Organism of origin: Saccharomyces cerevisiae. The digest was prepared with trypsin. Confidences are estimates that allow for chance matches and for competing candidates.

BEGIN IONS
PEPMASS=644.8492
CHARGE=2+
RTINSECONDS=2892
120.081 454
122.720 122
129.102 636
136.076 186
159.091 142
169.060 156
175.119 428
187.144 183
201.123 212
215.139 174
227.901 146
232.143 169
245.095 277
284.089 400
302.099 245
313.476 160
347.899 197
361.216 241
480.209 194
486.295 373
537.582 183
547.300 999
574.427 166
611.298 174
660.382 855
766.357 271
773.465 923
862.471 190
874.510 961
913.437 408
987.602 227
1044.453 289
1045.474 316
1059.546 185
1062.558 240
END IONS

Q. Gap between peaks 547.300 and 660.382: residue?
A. Gap 113.082: leucine or isoleucine (L/I), residue mass 113.084.

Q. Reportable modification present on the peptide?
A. No, there is none to report.

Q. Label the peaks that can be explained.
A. 547.300: y4+; 874.510: y7+; 773.465: y6+; 660.382: y5+; 175.119: y1+; 284.089: b3-H2O+; 302.099: b3+; 361.216: y3+; 987.602: y8+; 187.144: internal LT-CO; 215.139: internal LT; 611.298: b6-H2O+; 169.060: b2-H2O+; 159.091: W immonium

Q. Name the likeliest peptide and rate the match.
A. EGDLTLIWVSR (0.99)

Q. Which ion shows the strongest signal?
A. The peak at m/z 547.300 is the ion y4+, which here means the last 4 residues (WVSR), charge 1+.